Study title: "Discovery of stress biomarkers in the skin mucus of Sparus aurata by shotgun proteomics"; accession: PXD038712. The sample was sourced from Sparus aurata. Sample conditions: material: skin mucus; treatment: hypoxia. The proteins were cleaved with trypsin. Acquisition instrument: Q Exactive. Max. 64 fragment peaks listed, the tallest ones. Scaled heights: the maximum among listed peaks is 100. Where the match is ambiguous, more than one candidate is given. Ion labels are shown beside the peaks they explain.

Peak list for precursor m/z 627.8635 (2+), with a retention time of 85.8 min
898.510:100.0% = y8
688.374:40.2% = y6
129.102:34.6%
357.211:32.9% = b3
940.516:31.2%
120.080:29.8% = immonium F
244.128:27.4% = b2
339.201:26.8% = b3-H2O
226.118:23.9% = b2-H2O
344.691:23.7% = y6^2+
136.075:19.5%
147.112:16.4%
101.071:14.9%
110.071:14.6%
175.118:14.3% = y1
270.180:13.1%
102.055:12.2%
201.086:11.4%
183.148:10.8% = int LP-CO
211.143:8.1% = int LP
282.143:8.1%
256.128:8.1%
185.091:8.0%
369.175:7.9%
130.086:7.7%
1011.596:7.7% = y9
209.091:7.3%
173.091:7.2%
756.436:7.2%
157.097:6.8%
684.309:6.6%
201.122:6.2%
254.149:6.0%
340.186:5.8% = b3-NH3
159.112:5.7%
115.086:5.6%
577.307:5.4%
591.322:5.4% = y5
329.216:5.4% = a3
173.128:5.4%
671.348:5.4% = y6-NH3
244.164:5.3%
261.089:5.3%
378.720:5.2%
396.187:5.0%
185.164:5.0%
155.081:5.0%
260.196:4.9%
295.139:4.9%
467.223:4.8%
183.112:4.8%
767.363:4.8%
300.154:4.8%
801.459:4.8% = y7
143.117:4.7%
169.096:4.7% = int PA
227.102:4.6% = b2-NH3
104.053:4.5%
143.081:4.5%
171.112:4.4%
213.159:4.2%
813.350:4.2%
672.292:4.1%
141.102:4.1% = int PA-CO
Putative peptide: DKLPIPPAFTR
Estimated confidence: 99%
Mods: none
Precursor error: -0.6 ppm
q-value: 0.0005
Organism: Sparus aurata
Precursor neutral mass: 1253.712 Da
Order not fixed by the main ion series: D1-K2, P7-T10